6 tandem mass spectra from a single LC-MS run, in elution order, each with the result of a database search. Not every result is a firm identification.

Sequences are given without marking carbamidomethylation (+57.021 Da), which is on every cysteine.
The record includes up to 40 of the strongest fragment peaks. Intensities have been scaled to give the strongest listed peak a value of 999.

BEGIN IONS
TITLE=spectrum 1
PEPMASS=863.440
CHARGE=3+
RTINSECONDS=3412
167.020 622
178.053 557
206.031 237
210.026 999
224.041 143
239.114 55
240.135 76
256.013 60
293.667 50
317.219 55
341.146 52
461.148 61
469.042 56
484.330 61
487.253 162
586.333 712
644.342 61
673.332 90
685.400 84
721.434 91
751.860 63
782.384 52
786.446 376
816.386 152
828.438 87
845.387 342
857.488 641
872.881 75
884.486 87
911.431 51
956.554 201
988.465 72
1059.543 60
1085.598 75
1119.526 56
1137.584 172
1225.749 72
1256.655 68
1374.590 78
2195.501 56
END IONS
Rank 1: VSAEALKTEELCGNEVATVPEKGR as its M+1 isotope (0.90)
Modified residues: only the fixed ones
Molecular formula: C108H183N31O40S
Peak labels: y5 at 586.333, y5++ at 293.667, y6 at 685.400, y7 at 786.446, y8 at 857.488, y9 at 956.554, y10 at 1085.598, y12 at 1256.655, b14++ at 751.860, b15++ at 816.386, b3-H2O at 240.135, int CGNE at 461.148

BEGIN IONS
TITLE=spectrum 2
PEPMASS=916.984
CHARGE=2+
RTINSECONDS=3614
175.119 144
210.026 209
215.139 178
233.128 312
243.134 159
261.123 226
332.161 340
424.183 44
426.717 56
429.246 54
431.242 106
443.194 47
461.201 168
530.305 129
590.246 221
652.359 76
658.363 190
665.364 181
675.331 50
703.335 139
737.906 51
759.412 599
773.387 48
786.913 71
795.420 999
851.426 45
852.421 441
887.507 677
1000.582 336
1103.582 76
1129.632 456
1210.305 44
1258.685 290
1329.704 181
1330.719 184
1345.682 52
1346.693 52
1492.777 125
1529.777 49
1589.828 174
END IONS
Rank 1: LEPYAEEIKTQVQQR as its M+1 isotope (0.99)
Modified residues: none
Molecular formula: C80H130N22O27
Peak labels: y1 at 175.119, y4 at 530.305, y5 at 658.363, y6 at 759.412, y7 at 887.507, y8 at 1000.582, y9 at 1129.632, y10 at 1258.685, y11 at 1329.704, y11++ at 665.364, y12 at 1492.777, y13 at 1589.828, y13++ at 795.420, b2 at 243.134, b6 at 703.335, b13 at 1529.777, y13-NH3++ at 786.913, y14-NH3++ at 851.426, a2 at 215.139, a6 at 675.331, int PY-CO at 233.128, int PY at 261.123, int PYA at 332.161, int EPYA at 461.201, int PYAEE at 590.246, y11 isotope at 1330.719

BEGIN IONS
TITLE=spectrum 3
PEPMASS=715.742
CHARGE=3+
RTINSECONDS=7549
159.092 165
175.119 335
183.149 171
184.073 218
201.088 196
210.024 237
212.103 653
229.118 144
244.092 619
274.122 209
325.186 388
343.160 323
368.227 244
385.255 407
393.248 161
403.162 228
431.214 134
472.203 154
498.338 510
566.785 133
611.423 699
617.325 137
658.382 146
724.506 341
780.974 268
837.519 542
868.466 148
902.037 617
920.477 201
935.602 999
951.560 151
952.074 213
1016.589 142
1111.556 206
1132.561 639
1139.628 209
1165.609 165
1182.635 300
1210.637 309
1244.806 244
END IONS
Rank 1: (carb)-AEVELCRPLVPNIIIPIR (0.80)
Peak labels: y1 at 175.119, y3 at 385.255, y4 at 498.338, y5 at 611.423, y6 at 724.506, y8 at 935.602, y11 at 1244.806, y13++ at 780.974, y14++ at 837.519, y15++ at 902.037, b2 at 244.092, b3 at 343.160, b4 at 472.203, b9 at 1111.556, y3-NH3 at 368.227, int PN at 212.103, int EV at 229.118, int LC at 274.122, int PNI at 325.186, int ELC at 403.162

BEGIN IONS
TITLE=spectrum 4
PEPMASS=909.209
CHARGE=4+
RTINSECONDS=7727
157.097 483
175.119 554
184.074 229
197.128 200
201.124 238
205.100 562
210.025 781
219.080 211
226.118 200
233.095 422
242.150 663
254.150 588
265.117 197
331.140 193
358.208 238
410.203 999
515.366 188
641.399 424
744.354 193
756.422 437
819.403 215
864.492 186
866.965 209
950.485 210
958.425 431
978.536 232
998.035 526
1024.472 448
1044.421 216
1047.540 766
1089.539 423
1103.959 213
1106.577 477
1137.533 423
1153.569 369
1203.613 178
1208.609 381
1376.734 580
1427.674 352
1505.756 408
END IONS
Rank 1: TMSPAHSSPQLSSDIVFDILEGNVQNSFDIVKR as its M+2 isotope (0.85)
Modified residues: none
Molecular formula: C158H251N43O53S
Peak labels: y1 at 175.119, y4 at 515.366, y7 at 864.492, y8 at 978.536, y12 at 1376.734, y13 at 1505.756, b2 at 233.095, b11 at 1137.533, a2 at 205.100

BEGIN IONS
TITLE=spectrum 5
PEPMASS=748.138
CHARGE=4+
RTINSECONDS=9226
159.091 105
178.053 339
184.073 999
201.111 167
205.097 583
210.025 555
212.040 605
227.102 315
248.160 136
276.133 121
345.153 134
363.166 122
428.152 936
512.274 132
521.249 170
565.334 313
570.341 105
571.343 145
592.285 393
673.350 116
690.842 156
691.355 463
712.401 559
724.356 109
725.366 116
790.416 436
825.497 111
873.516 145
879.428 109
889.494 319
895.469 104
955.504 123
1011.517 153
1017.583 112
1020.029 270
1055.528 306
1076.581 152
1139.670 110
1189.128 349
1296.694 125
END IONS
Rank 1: FGASFTPEIQATWQKFMKVVVAAMGSR as its M+2 isotope (0.85); or FGASFTPEIQ(deam)ATWQKFMKVVVAAMGSR as its M+1 isotope (0.05)
Deamidation and a 13C precursor both add about 1 Da.
Modified residues: none
Molecular formula: C137H211N35O36S2
Peak labels, taking the likeliest candidate: y5 at 521.249, y6 at 592.285, y7 at 691.355, y8 at 790.416, y9 at 889.494, y10 at 1017.583, y13++ at 712.401, y17++ at 955.504, y21++ at 1189.128, b2 at 205.097, b3 at 276.133, b4 at 363.166, y7-H2O at 673.350, b4-H2O at 345.153, W immonium at 159.091

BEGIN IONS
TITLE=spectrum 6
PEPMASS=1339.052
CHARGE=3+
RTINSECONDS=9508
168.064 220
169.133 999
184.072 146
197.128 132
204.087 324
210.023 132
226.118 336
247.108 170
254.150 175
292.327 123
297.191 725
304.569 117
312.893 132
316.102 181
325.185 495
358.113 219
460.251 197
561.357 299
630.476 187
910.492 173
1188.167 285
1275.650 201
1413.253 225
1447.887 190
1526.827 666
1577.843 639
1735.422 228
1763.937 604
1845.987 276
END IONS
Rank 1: AGPVYGTTITTQ(deam)SFTIFPFRPEAVIESSLIIDSTILK as its M+1 isotope (0.60)
Peak labels: y5 at 561.357, y21++ at 1188.167, y28++ at 1577.843, y31++ at 1735.422, y32++ at 1763.937, b3 at 226.118, b4 at 325.185, a4 at 297.191, int GPV at 254.150

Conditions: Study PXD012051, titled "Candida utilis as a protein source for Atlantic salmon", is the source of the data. The biological source of the sample is Salmo salar. The sample: material: blood plasma. Proteolytic enzyme: trypsin. For these measurements the instrument was Q Exactive.